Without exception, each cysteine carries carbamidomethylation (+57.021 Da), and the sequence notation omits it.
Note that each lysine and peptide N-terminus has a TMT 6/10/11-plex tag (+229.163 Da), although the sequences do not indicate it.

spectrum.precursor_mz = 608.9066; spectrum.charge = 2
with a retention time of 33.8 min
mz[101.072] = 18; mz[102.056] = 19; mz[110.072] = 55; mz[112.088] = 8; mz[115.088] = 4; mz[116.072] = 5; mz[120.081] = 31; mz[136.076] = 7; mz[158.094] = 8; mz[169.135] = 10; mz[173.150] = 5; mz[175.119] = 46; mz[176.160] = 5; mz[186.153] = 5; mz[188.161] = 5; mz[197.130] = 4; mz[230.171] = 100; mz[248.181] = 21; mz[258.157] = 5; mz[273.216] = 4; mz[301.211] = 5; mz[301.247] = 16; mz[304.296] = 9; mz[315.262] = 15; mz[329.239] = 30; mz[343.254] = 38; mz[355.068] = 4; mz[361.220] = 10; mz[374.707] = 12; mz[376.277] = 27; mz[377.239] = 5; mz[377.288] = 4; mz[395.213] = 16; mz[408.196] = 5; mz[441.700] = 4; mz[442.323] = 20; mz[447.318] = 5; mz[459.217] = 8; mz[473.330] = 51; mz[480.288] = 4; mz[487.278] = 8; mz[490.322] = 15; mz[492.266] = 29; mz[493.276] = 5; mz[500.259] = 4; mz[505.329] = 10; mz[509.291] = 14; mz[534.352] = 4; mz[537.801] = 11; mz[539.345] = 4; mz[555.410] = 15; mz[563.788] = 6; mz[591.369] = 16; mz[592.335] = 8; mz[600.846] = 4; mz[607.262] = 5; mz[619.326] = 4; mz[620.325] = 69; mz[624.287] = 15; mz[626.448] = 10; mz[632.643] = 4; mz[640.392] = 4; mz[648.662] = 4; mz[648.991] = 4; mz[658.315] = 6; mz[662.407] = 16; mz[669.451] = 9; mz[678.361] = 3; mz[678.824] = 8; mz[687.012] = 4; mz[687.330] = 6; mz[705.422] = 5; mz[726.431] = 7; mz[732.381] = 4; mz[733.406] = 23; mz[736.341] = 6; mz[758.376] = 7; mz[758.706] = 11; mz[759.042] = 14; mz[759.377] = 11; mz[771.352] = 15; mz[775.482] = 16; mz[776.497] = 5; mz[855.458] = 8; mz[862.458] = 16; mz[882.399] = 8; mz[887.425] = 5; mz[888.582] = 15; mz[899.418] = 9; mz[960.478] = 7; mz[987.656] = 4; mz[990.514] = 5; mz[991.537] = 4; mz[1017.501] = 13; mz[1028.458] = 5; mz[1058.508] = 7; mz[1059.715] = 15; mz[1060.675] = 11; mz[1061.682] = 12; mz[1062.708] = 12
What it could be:
1) VILAGGTK - highly likely, 90%
Modifications: only the fixed ones; Formula: C50[13C]8H103N11[15N]2O14; Cleavages seen: 6 of 7; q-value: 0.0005; Measured neutral mass: 1215.799 Da
Peak assignments: 230.171 -> intact tag, 301.247 -> a1+, 329.239 -> b1+, 376.277 -> y1+, 442.323 -> b2+, 534.352 -> y3+, 555.410 -> b3+, 591.369 -> y4+, 626.448 -> b4+, 662.407 -> y5+, 775.482 -> y6+, 888.582 -> y7+

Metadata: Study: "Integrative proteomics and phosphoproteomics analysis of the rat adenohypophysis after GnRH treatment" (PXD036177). The analysed material came from Rattus norvegicus. Sample details: material: adenohypophysis; multiplexed conditions: negative control and GnRH (gonadorelin) treated. For digestion, trypsin was used. The measurements used Q Exactive HF as the mass spectrometer and HCD for fragmentation.